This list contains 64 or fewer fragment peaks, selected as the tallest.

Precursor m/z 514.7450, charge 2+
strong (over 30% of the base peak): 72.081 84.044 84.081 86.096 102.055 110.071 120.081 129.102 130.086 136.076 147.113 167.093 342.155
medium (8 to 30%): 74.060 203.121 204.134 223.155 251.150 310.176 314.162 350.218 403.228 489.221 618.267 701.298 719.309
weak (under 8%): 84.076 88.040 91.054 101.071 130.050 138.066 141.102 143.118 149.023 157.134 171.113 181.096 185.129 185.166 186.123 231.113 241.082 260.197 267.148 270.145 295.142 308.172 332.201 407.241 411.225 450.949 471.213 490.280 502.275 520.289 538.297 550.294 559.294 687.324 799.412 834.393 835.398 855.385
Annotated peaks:
147.113,y1
310.176,y2
411.225,y3
687.324,y5
834.393,y6
342.155,b2
489.221,b3
618.267,b4
719.309,b5
129.102,y1-H2O
130.086,y1-NH3
471.213,b3-H2O
701.298,b5-H2O
167.093,a1
314.162,a2
267.148,int. FF-CO
295.142,int. FF
74.060,imm T
84.044,imm E-H2O
84.081,imm K-NH3
102.055,imm E
110.071,imm H
120.081,imm F
136.076,imm Y
Proposed sequence: H(+57.02)FFETYK - uncertain, 45% / (+57.02)-HFFETYK - uncertain, 40%
The site of the modification is ambiguous.
Taxon: Helicobacter pylori

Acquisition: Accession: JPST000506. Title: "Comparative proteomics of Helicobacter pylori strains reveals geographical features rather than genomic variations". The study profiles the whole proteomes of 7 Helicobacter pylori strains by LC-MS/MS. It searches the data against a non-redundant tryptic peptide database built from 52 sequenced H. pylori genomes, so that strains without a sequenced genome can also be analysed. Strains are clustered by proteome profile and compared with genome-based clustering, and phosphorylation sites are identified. Sample conditions: organism: Helicobacter pylori. Enzyme: trypsin.